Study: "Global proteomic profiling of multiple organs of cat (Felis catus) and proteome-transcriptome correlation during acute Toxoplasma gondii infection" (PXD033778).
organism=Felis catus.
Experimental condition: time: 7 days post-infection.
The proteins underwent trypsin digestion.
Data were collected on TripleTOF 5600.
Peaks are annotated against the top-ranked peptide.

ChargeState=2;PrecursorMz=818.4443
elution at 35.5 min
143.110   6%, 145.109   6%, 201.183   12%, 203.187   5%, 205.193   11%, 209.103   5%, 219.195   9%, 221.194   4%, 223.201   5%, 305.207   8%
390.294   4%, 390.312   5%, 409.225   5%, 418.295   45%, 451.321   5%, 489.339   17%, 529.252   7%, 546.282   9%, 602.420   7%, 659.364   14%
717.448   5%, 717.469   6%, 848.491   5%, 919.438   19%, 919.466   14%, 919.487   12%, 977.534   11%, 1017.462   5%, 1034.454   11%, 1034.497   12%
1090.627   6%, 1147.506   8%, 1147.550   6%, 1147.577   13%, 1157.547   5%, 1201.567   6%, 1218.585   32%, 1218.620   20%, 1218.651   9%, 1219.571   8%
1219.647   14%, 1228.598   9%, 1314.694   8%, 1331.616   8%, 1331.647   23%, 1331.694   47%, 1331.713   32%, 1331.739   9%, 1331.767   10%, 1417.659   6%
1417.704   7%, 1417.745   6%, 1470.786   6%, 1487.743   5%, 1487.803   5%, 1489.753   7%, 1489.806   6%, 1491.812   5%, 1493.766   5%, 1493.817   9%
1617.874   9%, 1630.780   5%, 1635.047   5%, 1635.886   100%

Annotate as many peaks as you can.
1635.886 [parent] | 418.295 [b(1)] | 1218.585 [y(10)] | 919.438 [y(7)] | 489.339 [b(2)] | 659.364 [y(5)] | 977.534 [b(6)] | 1034.454 [y(8)] | 546.282 [y(4)] | 602.420 [b(3)] | 529.252 [y(4)-NH3] | 1090.627 [b(7)] | 1201.567 [y(10)-NH3] | 1147.550 [y(9)] | 848.491 [b(5)] | 717.448 [b(4)] | 409.225 [y(3)] | 1017.462 [y(8)-NH3]

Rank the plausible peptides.
[iTRAQ8plex]-LALDMEIHAYR, 99%

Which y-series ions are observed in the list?
y3, y4, y5, y7, y8, y9 and y10.